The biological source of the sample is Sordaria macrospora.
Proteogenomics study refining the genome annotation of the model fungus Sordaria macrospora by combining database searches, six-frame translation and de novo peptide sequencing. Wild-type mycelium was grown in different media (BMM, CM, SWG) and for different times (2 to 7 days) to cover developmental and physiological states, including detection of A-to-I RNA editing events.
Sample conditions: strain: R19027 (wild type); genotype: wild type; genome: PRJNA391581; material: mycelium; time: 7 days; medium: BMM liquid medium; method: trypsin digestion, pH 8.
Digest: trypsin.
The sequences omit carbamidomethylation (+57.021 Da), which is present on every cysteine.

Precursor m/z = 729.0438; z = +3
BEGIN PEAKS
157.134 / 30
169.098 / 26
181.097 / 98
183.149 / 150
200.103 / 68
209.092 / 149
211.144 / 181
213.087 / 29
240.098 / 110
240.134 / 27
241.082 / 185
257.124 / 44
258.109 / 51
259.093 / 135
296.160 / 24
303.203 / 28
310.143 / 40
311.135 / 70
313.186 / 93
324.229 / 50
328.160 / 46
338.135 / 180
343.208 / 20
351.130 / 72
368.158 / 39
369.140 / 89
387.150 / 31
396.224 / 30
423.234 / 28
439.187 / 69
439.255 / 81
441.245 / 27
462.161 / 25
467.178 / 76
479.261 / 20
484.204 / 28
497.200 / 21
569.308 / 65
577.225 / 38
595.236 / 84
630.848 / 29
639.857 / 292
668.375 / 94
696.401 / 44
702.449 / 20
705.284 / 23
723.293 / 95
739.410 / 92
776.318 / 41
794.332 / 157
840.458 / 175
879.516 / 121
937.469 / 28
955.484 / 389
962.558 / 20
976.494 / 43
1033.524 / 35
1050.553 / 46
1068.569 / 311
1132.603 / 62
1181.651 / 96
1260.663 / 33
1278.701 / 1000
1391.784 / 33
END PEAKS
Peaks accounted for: 303.203 is y3 +GVK; 569.308 is y5 +EH; 668.375 is y6 +V; 739.410 is y7 +A; 840.458 is y8 +T; 955.484 is y9 +D; 1068.569 is y10 +I; 1181.651 is y11 +L; 1278.701 is y12 +P; 639.857 is y12++; 1391.784 is y13 +I; 696.401 is y13++; 209.092 is b2 +(pyro)-QP; 338.135 is b3 +E; 467.178 is b4 +E; 595.236 is b5 +Q; 723.293 is b6 +Q; 794.332 is b7 +A; 423.234 is y4-NH3; 937.469 is y9-H2O; 1050.553 is y10-H2O; 630.848 is y12-H2O++; 577.225 is b5-H2O; 705.284 is b6-H2O; 776.318 is b7-H2O; 181.097 is a2; 310.143 is a3; 183.149 is internal IP-CO; 200.103 is internal QA; 211.144 is internal IP; 240.098 is internal EQ-H2O; 241.082 is internal EE-H2O; 257.124 is internal QQ; 258.109 is internal EQ; 259.093 is internal EE; 313.186 is internal QAI; 324.229 is internal IPL; 328.160 is internal QQA; 369.140 is internal EEQ-H2O; 387.150 is internal EEQ; 439.255 is internal PLID; 441.245 is internal QQAI; 484.204 is internal PEEQ
Likeliest peptide: (pyro)-QPEEQQAIPLIDTAVEHGVK
Confidence: 99%
Chemical formula: C96H153N25O33 | Calculated monoisotopic mass: 2184.1063 Da | Intensity explained: 86% | Cleavages seen: 15 of 19 | Protein match: NmrA-like domain-containing protein (SMACR_05656, A0A8S8ZG92) | Protein's organism: Sordaria macrospora